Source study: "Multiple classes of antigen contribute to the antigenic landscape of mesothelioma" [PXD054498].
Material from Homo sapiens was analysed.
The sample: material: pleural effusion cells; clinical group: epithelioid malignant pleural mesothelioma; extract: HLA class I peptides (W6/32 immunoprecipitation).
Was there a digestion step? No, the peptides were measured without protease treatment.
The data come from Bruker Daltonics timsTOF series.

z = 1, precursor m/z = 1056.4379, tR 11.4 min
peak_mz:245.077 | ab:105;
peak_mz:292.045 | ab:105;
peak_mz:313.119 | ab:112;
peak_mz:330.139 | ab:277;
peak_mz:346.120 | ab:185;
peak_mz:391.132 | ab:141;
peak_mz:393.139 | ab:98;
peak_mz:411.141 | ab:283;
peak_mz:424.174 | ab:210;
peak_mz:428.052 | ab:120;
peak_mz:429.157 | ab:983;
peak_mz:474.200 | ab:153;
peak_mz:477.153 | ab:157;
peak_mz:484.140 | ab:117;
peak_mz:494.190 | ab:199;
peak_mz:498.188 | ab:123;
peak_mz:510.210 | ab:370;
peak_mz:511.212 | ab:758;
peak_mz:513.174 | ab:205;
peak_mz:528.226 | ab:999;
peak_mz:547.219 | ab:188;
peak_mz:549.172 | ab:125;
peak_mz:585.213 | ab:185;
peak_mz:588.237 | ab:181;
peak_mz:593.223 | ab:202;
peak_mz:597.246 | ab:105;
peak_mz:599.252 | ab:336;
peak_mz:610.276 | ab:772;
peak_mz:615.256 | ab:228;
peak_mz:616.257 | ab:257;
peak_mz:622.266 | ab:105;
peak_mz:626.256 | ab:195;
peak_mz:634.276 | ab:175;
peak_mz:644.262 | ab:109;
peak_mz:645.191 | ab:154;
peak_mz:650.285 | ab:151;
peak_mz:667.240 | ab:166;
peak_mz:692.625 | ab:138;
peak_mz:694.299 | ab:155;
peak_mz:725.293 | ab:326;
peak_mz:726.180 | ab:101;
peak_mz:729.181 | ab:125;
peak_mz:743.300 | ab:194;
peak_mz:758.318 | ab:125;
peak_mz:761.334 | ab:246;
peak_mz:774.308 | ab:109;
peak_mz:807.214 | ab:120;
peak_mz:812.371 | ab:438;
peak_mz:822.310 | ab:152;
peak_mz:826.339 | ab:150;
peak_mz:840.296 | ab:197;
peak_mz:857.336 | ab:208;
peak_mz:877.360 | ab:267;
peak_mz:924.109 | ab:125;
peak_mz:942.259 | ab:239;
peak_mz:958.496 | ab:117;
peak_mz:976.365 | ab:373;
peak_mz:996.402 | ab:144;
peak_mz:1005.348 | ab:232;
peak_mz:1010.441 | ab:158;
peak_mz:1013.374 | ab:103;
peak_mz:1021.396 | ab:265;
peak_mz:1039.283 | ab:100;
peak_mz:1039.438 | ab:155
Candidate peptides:
  DETTVSQNY: confident, 99%
Modifications: none
Monoisotopic mass: 1055.4407 Da
Precursor mass error: -9.6 ppm
Intensity explained: 42%
Bond coverage: 6 of 8
Protein's organism: Homo sapiens
Stretches of unproven order: D1-E2, N8-Y9
Fragment matches:
| m/z | ion |
|---|---|
| 245.08 | b2 |
| 330.14 | SQN internal |
| 346.12 | b3 |
| 424.17 | y3 |
| 429.16 | b4-H2O |
| 494.19 | y4-NH3 |
| 511.21 | y4 |
| 528.23 | b5-H2O |
| 610.28 | y5 |
| 615.26 | b6-H2O |
| 694.30 | y6-NH3 |
| 743.30 | b7-H2O |
| 761.33 | b7 |
| 812.37 | y7 |
| 857.34 | b8-H2O |
| 1039.44 | parent-NH3 |